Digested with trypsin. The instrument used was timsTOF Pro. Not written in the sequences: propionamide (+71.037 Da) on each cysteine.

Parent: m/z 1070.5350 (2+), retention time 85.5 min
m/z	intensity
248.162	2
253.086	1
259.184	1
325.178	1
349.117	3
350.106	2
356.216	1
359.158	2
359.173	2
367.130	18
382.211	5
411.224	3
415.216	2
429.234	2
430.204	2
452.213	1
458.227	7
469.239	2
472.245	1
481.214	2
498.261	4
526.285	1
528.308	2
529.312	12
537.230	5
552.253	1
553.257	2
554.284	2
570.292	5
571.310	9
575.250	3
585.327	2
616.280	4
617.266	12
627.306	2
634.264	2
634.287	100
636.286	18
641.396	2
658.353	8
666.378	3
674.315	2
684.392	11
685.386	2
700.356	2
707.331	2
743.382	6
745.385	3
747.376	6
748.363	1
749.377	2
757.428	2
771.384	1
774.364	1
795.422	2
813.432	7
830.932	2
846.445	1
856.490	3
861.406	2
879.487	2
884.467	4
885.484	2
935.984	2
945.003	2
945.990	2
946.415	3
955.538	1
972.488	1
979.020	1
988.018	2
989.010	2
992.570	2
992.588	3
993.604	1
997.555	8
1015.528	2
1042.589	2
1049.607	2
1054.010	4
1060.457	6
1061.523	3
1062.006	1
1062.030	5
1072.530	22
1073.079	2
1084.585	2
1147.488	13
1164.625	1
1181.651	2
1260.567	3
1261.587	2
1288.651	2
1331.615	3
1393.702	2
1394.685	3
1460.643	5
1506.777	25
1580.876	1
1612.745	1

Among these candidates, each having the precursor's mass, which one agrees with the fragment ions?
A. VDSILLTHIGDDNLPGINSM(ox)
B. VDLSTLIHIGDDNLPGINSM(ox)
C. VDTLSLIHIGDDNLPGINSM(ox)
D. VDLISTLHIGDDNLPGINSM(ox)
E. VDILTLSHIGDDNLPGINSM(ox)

A, which is VDSILLTHIGDDNLPGINSM(ox). Match counts for b and y ions: 19 for A, 16 for B, 16 for C, 17 for D and 15 for E.

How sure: 99%
Fragment matches:
253.09	y2
349.12	y3-H2O
350.11	y3-NH3
367.13	y3
382.21	internal NLPG
415.22	b4
429.23	internal DSIL
469.24	internal PGINS
528.31	b5
537.23	y5
570.29	y6-CH4SO
616.28	y6-H2O
617.27	y6-NH3
634.29	y6
641.40	b6
745.39	b14-NH3 2+
747.38	y7
830.93	b16 2+
861.41	y8
879.49	b8
935.98	b18-NH3 2+
979.02	b19-H2O 2+
988.02	b19 2+
992.57	b9
1049.61	b10
1061.52	precursor-H2O 2+
1062.03	precursor-NH3 2+
1164.63	b11
1261.59	y12
1393.70	b13
1506.78	b14
1612.75	y15